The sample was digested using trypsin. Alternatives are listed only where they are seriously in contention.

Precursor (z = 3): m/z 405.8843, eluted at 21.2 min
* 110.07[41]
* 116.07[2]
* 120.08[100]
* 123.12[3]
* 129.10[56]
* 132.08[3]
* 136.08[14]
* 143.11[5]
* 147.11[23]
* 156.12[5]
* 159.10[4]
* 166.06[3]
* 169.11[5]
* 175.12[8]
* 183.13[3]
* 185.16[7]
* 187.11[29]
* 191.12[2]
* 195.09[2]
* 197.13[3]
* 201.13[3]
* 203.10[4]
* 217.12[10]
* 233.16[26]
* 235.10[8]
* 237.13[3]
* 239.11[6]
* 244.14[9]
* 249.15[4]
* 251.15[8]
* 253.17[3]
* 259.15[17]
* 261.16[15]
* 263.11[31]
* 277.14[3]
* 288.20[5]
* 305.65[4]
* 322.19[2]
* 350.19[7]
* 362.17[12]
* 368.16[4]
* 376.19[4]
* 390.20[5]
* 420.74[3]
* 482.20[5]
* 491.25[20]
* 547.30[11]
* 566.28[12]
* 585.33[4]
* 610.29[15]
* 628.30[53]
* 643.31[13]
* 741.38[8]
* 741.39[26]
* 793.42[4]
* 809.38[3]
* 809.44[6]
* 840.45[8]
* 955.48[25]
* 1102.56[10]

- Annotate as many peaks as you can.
  y3 at 390.20 | y4 at 491.25 | y5 at 628.30 | y6 at 741.39 | y7 at 840.45 | y7(2+) at 420.74 | y9 at 1102.56 | b2 at 261.16 | b3 at 376.19 | b8 at 955.48 | y1-H2O at 129.10 | y5-H2O at 610.29 | y5-H2O(2+) at 305.65 | a2 at 233.16 | HT internal at 239.11 | IH internal at 251.15 | FDV internal at 362.17 | HTE internal at 368.16 | HTEN internal at 482.20 | imm H at 110.07 | imm F at 120.08

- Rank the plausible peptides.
  LFDVIHTENK (confidence 0.99)